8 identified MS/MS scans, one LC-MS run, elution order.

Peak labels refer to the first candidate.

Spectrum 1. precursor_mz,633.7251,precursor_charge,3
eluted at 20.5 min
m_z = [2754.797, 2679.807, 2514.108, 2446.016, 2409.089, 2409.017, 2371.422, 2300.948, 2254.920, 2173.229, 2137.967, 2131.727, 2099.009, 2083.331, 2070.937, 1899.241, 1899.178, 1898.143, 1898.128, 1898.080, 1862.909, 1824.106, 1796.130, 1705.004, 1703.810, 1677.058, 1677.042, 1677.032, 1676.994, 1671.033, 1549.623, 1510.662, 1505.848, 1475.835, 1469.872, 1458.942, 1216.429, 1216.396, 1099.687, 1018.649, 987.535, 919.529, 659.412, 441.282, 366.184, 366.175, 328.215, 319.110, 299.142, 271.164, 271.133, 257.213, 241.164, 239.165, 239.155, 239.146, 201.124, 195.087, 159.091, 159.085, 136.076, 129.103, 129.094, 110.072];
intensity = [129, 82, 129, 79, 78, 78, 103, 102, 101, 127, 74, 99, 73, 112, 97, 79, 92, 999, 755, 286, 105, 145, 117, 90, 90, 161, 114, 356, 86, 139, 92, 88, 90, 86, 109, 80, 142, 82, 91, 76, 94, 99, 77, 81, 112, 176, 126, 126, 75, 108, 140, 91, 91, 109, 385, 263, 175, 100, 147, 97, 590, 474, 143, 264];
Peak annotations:
| m/z | ion |
|---|---|
| 1671.033 | y15 |
| 366.175 | b3 |
| 1018.649 | b9 |
| 1458.942 | b13 |
| 1677.058 | b15 |
| 1824.106 | b16 |
| 201.124 | a2 |
| 1796.130 | a16 |
| 110.072 | H immonium |
Shortlist:
  DIHKKIALVKKLAFAFG | 90%

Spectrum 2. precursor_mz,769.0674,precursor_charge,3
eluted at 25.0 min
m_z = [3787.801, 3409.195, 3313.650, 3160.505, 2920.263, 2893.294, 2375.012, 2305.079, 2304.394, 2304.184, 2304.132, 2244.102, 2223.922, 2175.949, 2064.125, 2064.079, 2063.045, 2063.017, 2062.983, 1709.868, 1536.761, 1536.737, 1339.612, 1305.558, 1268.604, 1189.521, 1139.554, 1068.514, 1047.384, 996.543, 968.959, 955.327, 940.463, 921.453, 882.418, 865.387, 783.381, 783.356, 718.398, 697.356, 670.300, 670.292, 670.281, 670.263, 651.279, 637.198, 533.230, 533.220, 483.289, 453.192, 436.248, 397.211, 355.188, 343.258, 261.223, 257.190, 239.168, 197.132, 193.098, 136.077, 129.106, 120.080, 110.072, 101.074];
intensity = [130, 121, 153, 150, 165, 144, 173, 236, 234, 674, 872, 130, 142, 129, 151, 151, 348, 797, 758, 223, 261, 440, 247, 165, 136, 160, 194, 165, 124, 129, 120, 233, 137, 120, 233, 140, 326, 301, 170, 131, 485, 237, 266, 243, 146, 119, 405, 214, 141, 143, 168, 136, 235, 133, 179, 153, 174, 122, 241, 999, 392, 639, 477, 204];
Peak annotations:
| m/z | ion |
|---|---|
| 533.230 | y5 |
| 670.292 | y6 |
| 783.381 | y7 |
| 1068.514 | y9 |
| 1139.554 | y10 |
| 1268.604 | y11 |
| 1709.868 | y15 |
| 2064.079 | y18 |
| 110.072 | H immonium |
Shortlist:
  LQPEKVQTLEAWVIHGGRED | 90%

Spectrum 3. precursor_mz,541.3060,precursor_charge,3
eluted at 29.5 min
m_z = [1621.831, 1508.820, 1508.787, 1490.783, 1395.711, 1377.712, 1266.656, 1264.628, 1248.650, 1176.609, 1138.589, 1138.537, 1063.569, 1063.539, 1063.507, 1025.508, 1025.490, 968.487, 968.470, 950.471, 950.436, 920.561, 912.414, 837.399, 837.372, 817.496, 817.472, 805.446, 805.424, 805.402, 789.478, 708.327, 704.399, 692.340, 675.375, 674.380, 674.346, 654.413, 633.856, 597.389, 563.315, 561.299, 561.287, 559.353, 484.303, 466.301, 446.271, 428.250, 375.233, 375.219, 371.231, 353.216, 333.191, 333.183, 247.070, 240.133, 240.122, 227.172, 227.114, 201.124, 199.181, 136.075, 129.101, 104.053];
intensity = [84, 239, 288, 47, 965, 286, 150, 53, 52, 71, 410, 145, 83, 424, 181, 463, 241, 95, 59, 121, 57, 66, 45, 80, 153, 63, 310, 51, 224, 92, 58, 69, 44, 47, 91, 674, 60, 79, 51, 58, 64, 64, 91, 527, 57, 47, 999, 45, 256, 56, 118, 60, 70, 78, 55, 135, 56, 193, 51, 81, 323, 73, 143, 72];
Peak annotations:
| m/z | ion |
|---|---|
| 375.233 | y3 |
| 446.271 | y4 |
| 559.353 | y5 |
| 674.380 | y6 |
| 805.424 | y7 |
| 968.487 | y8 |
| 1025.508 | y9 |
| 1138.589 | y10 |
| 1266.656 | y11 |
| 633.856 | y11^2+ |
| 1395.711 | y12 |
| 1508.820 | y13 |
| 227.172 | b2 |
| 484.303 | b4 |
| 597.389 | b5 |
| 654.413 | b6 |
| 817.472 | b7 |
| 1063.539 | b9 |
| 1176.609 | b10 |
| 1490.783 | b13 |
| 950.471 | y8-H2O |
| 561.287 | y10-NH3^2+ |
| 1248.650 | y11-H2O |
| 1377.712 | y12-H2O |
| 466.301 | b4-H2O |
| 199.181 | a2 |
| 789.478 | a7 |
| 428.250 | int EKLG |
| 104.053 | M immonium |
| 136.075 | Y immonium |
Shortlist:
  LLEKLGYMDLASRL | 99%

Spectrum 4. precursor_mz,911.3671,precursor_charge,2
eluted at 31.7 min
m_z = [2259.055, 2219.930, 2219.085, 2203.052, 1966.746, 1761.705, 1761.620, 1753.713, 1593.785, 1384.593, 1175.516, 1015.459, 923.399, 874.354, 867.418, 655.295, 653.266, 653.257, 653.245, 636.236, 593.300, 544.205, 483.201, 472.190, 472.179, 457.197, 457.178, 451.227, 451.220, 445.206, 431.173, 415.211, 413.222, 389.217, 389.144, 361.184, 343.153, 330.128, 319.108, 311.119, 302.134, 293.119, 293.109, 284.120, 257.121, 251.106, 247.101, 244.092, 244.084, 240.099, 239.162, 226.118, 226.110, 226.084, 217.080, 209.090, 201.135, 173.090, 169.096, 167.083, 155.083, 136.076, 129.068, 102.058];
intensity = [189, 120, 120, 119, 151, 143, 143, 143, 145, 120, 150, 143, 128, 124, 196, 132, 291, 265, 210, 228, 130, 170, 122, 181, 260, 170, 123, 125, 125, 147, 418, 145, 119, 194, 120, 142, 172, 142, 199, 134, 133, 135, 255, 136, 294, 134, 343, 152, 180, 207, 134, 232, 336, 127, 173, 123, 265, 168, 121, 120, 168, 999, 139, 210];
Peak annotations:
| m/z | ion |
|---|---|
| 311.119 | y2 |
| 653.257 | y5 |
| 173.090 | b2 |
| 302.134 | b3 |
| 431.173 | b4 |
| 923.399 | b8 |
| 293.109 | y2-H2O |
| 636.236 | y5-NH3 |
| 155.083 | b2-H2O |
| 284.120 | b3-H2O |
| 655.295 | b6-H2O |
| 330.128 | int AEE |
| 472.179 | int PMNE |
| 136.076 | Y immonium |
Shortlist:
  TAEELESYMDPMNEY | 90%

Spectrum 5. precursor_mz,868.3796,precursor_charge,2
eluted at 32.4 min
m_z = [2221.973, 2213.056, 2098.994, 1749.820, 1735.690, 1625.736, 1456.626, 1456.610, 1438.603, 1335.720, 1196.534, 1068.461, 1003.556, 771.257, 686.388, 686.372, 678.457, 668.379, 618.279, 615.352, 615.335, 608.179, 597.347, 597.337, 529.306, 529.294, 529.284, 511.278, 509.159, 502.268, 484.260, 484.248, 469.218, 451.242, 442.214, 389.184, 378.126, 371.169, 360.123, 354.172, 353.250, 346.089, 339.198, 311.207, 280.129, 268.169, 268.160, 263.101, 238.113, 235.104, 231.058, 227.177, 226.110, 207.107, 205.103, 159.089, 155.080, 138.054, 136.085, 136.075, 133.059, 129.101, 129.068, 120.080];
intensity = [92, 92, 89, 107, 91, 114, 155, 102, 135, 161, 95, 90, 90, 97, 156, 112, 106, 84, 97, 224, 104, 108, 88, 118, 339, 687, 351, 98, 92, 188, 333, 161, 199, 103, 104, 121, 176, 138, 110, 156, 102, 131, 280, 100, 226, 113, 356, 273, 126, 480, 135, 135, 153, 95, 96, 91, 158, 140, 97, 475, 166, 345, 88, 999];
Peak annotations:
| m/z | ion |
|---|---|
| 133.059 | y1 |
| 280.129 | y2 |
| 389.184 | b3 |
| 502.268 | b4 |
| 615.352 | b5 |
| 686.388 | b6 |
| 1456.626 | b12 |
| 263.101 | y2-NH3 |
| 378.126 | y3-NH3 |
| 484.260 | b4-H2O |
| 597.347 | b5-H2O |
| 668.379 | b6-H2O |
| 1438.603 | b12-H2O |
| 346.089 | int DDD |
| 120.080 | F immonium |
| 136.075 | Y immonium |
Shortlist:
  EMKLLAYDDDFDFN | 90%

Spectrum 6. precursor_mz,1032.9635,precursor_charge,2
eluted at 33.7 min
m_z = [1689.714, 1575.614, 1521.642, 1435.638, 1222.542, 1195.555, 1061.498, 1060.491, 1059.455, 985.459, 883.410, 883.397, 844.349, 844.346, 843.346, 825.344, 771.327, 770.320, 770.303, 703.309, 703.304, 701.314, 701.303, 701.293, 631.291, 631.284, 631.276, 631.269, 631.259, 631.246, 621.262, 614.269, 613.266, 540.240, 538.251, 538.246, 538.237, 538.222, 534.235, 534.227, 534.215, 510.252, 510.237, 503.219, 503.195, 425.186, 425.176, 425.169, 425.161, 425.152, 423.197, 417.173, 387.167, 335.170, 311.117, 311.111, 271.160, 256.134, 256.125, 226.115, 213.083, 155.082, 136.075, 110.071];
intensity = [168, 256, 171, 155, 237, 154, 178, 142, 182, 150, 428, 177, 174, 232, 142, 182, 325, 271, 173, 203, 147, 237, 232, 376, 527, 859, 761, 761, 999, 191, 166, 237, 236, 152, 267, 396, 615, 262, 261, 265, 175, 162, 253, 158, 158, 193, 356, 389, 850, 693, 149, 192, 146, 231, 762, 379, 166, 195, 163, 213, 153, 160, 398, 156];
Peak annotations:
| m/z | ion |
|---|---|
| 534.227 | y5 |
| 631.276 | y6 |
| 843.346 | y8 |
| 311.117 | b2 |
| 425.161 | b3 |
| 538.246 | b4 |
| 701.303 | b5 |
| 1222.542 | b10 |
| 613.266 | y6-H2O |
| 825.344 | y8-H2O |
| 770.320 | b6-H2O |
| 771.327 | b6-NH3 |
| 883.410 | b7-H2O |
| 985.459 | b8-NH3 |
| 510.252 | a4 |
| 387.167 | int PGTM |
| 110.071 | H immonium |
| 136.075 | Y immonium |
Shortlist:
  [Acetyl]-MHNLYSITGYPDPPGTME | 90%

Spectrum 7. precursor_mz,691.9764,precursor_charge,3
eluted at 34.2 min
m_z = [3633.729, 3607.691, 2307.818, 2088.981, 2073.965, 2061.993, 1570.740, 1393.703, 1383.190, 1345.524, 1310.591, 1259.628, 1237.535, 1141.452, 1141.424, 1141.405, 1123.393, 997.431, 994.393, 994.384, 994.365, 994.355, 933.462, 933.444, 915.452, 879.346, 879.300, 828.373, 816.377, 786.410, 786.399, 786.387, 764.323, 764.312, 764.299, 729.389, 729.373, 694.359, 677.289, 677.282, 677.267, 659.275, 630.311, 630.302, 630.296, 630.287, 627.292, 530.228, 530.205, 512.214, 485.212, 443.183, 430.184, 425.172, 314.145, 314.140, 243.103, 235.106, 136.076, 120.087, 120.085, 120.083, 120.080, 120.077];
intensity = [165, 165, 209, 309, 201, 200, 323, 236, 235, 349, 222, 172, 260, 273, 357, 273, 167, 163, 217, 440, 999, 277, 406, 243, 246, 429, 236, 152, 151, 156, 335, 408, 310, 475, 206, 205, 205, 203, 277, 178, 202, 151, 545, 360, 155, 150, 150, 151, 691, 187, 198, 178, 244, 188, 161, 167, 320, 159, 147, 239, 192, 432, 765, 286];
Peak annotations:
| m/z | ion |
|---|---|
| 314.145 | y3 |
| 443.183 | y4 |
| 530.228 | y5 |
| 677.289 | y6 |
| 764.323 | y7 |
| 879.346 | y8 |
| 994.384 | y9 |
| 1141.452 | y10 |
| 1345.524 | y12 |
| 630.311 | b6 |
| 729.373 | b7 |
| 786.399 | b8 |
| 933.462 | b9 |
| 1310.591 | b12 |
| 816.377 | b15^2+ |
| 425.172 | y4-H2O |
| 512.214 | y5-H2O |
| 659.275 | y6-H2O |
| 915.452 | b9-H2O |
| 120.080 | F immonium |
Shortlist:
  DKDASIVGFFDDSFSEAHS | 99%

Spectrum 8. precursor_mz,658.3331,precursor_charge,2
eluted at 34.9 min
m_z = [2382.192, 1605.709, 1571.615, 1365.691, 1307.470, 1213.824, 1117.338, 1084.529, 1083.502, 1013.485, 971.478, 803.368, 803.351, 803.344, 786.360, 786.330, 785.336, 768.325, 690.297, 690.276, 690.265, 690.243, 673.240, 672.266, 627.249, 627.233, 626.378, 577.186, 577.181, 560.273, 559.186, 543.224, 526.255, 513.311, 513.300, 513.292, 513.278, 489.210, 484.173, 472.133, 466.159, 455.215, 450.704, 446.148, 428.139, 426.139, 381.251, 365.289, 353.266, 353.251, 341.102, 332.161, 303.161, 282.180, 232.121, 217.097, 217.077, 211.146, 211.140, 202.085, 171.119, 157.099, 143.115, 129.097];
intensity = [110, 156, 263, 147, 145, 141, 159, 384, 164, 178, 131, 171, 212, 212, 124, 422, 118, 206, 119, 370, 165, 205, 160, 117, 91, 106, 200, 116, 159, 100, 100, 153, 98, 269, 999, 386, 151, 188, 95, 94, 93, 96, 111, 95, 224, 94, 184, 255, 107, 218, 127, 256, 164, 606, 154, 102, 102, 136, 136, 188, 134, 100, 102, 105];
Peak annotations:
| m/z | ion |
|---|---|
| 303.161 | y4 |
| 513.300 | y6 |
| 626.378 | y7 |
| 446.148 | b4 |
| 577.186 | b5 |
| 690.276 | b6 |
| 803.368 | b7 |
| 1013.485 | b9 |
| 1084.529 | b10 |
| 341.102 | b3-H2O |
| 428.139 | b4-H2O |
| 559.186 | b5-H2O |
| 672.266 | b6-H2O |
| 673.240 | b6-NH3 |
| 785.336 | b7-H2O |
| 786.330 | b7-NH3 |
| 217.077 | a2 |
| 282.180 | int PIA |
| 332.161 | int SML |
Shortlist:
  DENSMLIPIAVGG | 99%

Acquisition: Taxon: Homo sapiens. HLA-DQ-bound peptides were purified with an HLA-DQ-specific antibody from 16 HLA-homozygous B lymphoblastoid cell lines covering 14 frequent HLA-DQ molecules. The data were used to train and evaluate a peptide presentation predictor and to test whether trans-only HLA-DQ alpha/beta variants contribute to the HLA-DQ immunopeptidome. Each cell line's eluate was fractionated by reversed-phase HPLC, and each fraction was run separately. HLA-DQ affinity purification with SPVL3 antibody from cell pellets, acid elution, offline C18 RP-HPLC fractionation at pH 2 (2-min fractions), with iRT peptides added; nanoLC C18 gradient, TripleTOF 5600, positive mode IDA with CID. Conditions of this sample: run type: fraction series; strain: IHW09061; material: HLA-homozygous B lymphoblastoid cells; medium: RPMI with 15% fetal bovine serum and sodium pyruvate; extract: HLA-DQ-bound peptides (SPVL3 antibody affinity eluate); fraction: RP-HPLC fraction 24. Measurement was carried out with no protease digestion. These spectra were measured on TripleTOF 5600.